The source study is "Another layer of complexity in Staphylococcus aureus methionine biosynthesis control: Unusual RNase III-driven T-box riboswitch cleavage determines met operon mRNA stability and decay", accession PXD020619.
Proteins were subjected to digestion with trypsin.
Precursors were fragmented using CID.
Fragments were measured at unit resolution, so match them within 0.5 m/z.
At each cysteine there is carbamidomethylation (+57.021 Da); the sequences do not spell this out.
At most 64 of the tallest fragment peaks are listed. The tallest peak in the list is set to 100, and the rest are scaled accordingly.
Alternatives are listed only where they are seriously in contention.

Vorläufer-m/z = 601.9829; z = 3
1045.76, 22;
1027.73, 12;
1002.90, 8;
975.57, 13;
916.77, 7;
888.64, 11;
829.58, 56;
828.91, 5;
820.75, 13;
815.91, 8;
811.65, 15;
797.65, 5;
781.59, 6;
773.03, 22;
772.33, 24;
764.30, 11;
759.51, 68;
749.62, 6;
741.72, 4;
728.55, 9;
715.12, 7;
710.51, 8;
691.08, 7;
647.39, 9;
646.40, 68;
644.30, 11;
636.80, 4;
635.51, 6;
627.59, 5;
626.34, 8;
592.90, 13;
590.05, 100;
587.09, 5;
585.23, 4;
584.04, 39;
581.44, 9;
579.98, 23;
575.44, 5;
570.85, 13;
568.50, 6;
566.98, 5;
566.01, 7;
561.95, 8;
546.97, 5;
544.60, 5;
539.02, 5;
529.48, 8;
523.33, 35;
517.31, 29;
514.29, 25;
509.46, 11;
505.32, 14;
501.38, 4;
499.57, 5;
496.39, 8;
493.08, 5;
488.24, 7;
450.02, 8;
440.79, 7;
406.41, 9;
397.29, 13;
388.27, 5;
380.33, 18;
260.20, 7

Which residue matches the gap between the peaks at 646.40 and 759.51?
Gap 113.11: leucine or isoleucine (L/I), residue mass 113.08.

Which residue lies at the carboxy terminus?
The residue is lysine (K).

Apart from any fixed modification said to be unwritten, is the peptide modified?
No modifications to list.

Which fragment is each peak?
759.51 → y6
646.40 → y5
829.58 → b14++ or b7
523.33 → b9++
517.31 → y4
514.29 → b4
579.98 → b10++
380.33 → y6++
570.85 → b10-H2O++
975.57 → y8
644.30 → b11++
888.64 → y7
406.41 → b7-H2O++
728.55 → b6
647.39 → y5 M+1
710.51 → b6-H2O
496.39 → b4-H2O
450.02 → b8-H2O++
260.20 → y2
488.24 → y8++
781.59 → y13++
539.02 → y9++
388.27 → y3

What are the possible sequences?
EIRDLTTSEIEEQIK
Confidence: 99%